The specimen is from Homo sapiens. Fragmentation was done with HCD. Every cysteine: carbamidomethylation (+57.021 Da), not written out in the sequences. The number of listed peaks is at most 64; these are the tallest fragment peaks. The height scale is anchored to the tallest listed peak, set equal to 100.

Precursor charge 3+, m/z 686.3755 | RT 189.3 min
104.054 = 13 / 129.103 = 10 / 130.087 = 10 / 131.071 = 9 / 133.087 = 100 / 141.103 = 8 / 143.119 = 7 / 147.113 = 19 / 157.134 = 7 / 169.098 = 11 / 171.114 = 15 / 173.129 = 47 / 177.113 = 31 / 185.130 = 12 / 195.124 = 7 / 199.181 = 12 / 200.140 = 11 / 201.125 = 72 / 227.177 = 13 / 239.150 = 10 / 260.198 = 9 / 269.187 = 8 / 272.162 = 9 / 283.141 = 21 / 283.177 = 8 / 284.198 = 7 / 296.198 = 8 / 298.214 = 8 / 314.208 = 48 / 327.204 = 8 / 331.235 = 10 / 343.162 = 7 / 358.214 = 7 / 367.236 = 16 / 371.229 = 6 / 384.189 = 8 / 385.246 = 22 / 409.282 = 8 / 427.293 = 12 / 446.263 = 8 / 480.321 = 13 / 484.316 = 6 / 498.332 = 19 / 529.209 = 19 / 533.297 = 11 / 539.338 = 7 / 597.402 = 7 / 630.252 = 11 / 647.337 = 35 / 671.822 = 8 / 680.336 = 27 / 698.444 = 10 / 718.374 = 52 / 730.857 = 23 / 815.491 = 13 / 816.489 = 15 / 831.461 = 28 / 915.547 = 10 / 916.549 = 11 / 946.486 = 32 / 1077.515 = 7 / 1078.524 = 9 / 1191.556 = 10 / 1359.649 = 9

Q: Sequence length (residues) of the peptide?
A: Peptide length = 20 residues.

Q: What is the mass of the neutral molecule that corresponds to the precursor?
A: Neutral mass = 3 × (m/z − 1.00728) = 2056.105 Da.

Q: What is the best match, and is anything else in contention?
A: SLILAVTPANMDLANSDALK - confident

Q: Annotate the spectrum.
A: 201.13 is b2 | 718.37 is y7 | 314.21 is b3 | 173.13 is a2 | 647.34 is y6 | 946.49 is y9 | 831.46 is y8 | 680.34 is y13++ | 730.86 is y14++ | 385.25 is int. LAVT | 283.14 is int. PAN | 147.11 is y1 | 529.21 is int. PANMD | 498.33 is b5 | 171.11 is int. AV | 480.32 is b5-H2O | 104.05 is immonium M | 227.18 is int. LI | 199.18 is int. LI-CO | 427.29 is b4 | 185.13 is int. LA | 169.10 is int. PA | 533.30 is y5 | 331.24 is y3 | 130.09 is y1-NH3 | 698.44 is b7 | 129.10 is y1-H2O | 260.20 is y2 | 1359.65 is y13 | 272.16 is int. AVT | 298.21 is int. ILA | 409.28 is b4-H2O | 671.82 is y13-NH3++ | 141.10 is int. PA-CO | 296.20 is b3-H2O | 446.26 is y4 | 384.19 is int. TPAN | 284.20 is int. LAV | 143.12 is int. AV-CO | 157.13 is int. LA-CO | 597.40 is b6

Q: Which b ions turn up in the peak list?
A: b2, b3, b4, b5, b6 and b7.

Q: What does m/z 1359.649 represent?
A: The ion observed at m/z 1359.649 is y13. It represents the last 13 residues (PANMDLANSDALK), charge 1+.

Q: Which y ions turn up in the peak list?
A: y1, y2, y3, y4, y5, y6, y7, y8, y9, y13 and y14.